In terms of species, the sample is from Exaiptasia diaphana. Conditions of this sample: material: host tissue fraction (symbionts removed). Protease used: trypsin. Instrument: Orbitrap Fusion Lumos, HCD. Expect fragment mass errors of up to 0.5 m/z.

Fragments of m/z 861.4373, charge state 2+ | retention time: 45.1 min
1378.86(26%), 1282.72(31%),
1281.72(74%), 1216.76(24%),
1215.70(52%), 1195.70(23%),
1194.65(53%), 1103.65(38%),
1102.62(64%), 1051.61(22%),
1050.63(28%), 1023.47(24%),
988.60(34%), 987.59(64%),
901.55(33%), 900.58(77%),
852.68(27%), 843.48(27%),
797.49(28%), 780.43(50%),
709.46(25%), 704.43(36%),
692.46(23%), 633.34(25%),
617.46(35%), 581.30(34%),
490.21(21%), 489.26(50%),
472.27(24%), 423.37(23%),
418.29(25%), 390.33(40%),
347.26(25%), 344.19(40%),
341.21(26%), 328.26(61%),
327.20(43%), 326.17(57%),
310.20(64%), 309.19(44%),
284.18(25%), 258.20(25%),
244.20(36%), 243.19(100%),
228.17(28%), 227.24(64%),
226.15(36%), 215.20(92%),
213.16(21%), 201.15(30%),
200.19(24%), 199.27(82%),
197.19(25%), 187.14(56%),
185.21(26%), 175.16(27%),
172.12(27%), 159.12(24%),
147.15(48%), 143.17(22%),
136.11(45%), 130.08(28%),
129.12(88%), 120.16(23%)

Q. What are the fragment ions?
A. 147.15 [y1 +K], 390.33 [y4 +TAA], 617.46 [y7 +GGI], 704.43 [y8 +S], 900.58 [y10 +PV], 987.59 [y11 +S], 1102.62 [y12 +D], 1215.70 [y13 +L], 1378.86 [y14 +Y], 172.12 [b1 +(cam)-N], 243.19 [b2 +A], 344.19 [b3 +T], 129.12 [y1-H2O], 201.15 [y2-NH3], 226.15 [b2-NH3], 326.17 [b3-H2O], 489.26 [b4-H2O], 215.20 [a2], 852.68 [prec-H2O(2+)], 136.11 [immonium Y], 901.55 [y10 13C], 988.60 [y11 13C], 1103.65 [y12 13C], 1216.76 [y13 13C]

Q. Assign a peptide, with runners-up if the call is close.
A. (cam)-NATYLDSPVSGGITAAK (prob. 0.85); alternatively none of these (prob. 0.15)

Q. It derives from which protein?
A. 3-hydroxyisobutyrate dehydrogenase (A0A913YAJ3), residues 144 to 160.

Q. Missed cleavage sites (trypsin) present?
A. No missed cleavages.